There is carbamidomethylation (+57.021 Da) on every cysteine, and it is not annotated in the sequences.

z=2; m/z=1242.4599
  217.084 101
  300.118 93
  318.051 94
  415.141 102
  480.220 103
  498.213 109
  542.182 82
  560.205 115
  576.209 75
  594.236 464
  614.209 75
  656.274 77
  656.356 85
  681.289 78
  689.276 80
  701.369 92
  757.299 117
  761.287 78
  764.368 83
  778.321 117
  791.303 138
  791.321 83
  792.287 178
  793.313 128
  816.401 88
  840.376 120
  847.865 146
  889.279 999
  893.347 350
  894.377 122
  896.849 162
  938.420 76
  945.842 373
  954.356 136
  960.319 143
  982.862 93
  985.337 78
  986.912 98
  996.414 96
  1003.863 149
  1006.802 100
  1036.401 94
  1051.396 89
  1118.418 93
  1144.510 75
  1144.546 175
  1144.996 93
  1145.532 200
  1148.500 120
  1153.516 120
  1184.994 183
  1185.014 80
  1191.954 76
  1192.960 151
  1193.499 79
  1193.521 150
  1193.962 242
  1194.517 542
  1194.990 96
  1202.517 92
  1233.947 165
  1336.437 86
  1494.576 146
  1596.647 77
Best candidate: SEVYDPSDPTGSDSSAPGS(+79.97)S(+79.97)PER, highly likely, 90%
Modifications: phosphorylation on S19 and phosphorylation on S20
Monoisotopic mass: 2482.9051 Da
Mass error: +0.1 ppm
Intensity explained: 39%
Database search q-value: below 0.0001
Source protein: PHD and RING finger domain-containing protein 1 (PHRF1, Q9P1Y6)
Location: 827-849
Taxon: Homo sapiens
Residues whose order the peaks leave open: S1-E2, V3-D5, P6-S7, P9-G11, S12-S15, P17-R23
Fragment ions:
y7 889.279
y8 960.319
y12 1336.437
y18^2 945.842
b2 217.084
b5 594.236
b7 778.321
b8 893.347
y7-98 791.303
y10-98 1036.401
y18-98^2 896.849
y19-98^2 954.356
precursor-17^2 1233.947
int(DPS) 300.118
int(DPSD) 415.141
int(PSDPT) 498.213

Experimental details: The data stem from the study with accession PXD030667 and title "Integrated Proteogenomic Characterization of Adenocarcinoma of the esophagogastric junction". Organism(s): Homo sapiens. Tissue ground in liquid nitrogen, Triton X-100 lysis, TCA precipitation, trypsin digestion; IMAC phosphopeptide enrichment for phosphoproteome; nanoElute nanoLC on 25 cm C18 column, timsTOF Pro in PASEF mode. Proteins were proteolysed with trypsin.